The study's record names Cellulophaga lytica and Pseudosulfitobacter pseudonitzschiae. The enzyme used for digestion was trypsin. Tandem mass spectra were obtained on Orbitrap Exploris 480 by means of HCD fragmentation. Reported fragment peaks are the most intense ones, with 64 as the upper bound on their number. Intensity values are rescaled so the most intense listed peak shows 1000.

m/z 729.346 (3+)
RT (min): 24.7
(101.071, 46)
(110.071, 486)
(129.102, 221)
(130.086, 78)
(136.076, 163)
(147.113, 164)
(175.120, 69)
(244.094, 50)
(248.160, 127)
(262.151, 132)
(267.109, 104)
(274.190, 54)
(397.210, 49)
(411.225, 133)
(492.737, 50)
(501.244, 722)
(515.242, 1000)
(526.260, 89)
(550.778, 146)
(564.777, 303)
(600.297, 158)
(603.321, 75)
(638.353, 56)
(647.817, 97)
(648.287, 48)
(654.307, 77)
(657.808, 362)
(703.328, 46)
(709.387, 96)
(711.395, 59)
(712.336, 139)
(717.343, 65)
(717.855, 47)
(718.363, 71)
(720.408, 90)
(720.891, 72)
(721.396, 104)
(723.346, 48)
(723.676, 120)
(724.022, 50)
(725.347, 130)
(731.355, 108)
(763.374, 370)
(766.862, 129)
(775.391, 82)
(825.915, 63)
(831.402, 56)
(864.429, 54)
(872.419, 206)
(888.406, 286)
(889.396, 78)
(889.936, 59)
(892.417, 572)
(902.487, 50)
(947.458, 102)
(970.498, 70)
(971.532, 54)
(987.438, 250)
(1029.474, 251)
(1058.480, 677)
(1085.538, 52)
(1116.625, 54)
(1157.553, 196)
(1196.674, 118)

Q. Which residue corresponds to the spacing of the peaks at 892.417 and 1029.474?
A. Here the gap is 137.057, a match for histidine (H) with its residue mass of 137.059.

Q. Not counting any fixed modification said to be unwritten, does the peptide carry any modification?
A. None to report.

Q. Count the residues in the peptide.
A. 18 amino acid residues.

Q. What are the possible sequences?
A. ITNRYDEHVADFAQDYTK (0.99)

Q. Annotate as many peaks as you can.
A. 101.071 is Q immonium, 110.071 is H immonium, 129.102 is y1-H2O, 130.086 is y1-NH3, 136.076 is Y immonium, 147.113 is y1, 244.094 is int(QD), 248.160 is y2, 267.109 is int(EH), 411.225 is y3, 515.242 is b8^2+, 564.777 is b9^2+, 600.297 is b10^2+, 654.307 is y5, 657.808 is b11^2+, 703.328 is y12-H2O^2+, 712.336 is y12^2+, 723.346 is parent-H2O^3+, 723.676 is parent-NH3^3+, 725.347 is y6, 763.374 is b6, 766.862 is b13^2+, 864.429 is a7, 872.419 is y7, 888.406 is b15^2+, 892.417 is b7, 987.438 is y8, 1029.474 is b8, 1058.480 is y9, 1157.553 is y10

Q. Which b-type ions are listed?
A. b6, b7, b8, b9, b10, b11, b13 and b15.

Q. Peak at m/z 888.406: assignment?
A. For m/z 888.406, the assignment is b15^2+: the first 15 residues (ITNRYDEHVADFAQD), charge 2+.

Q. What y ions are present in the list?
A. y1, y2, y3, y5, y6, y7, y8, y9, y10 and y12.

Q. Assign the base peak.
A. m/z 515.242, ion b8^2+, the first 8 residues (ITNRYDEH), charge 2+.